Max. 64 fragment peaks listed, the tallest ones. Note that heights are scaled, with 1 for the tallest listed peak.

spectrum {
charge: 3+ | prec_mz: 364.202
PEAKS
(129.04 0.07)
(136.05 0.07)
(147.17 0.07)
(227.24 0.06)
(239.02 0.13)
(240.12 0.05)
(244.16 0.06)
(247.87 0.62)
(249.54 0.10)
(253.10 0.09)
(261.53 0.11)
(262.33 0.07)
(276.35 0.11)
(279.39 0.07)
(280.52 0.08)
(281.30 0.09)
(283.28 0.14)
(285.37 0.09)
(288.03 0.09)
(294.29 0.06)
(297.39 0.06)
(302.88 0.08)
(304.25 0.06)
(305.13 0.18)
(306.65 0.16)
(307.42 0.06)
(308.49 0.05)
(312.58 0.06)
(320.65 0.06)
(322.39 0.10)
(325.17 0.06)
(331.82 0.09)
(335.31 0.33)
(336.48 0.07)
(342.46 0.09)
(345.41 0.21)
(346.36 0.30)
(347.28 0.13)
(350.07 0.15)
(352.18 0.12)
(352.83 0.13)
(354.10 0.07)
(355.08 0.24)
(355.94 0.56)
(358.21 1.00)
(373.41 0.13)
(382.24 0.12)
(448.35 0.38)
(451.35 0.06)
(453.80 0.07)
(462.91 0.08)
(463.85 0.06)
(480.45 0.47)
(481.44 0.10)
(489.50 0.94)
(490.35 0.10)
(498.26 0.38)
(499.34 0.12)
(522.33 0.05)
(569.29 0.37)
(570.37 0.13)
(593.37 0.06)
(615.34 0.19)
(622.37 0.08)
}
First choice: IAHTVAYSTK
Reliability: 99%
Competing matches: nothing close
Mods: none
Chemical formula: C49H79N13O15
Explained intensity: 42%
Backbone bonds with an ion: 7 of 9
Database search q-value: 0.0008
Measured neutral mass: 1089.584 Da
Residues whose order the peaks leave open: H3-V5
Ions assigned:
immonium Y: 136.05
y1: 147.17
y2: 247.87
y5²⁺: 285.37
a3: 294.29
b3-H2O: 304.25
y3: 335.31
p-H2O³⁺: 358.21
y8²⁺: 453.80
y9²⁺: 489.50
y4: 498.26
y4 iso1: 499.34
b5: 522.33
y5: 569.29
y5 iso1: 570.37
b6: 593.37

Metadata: Species in the dataset: Bathymodiolus thermophilus and Bathymodiolus azoricus. The sample: material: gill tissue. Proteolytic enzyme: trypsin. Low-resolution MS/MS; allow 0.5 m/z on fragment masses.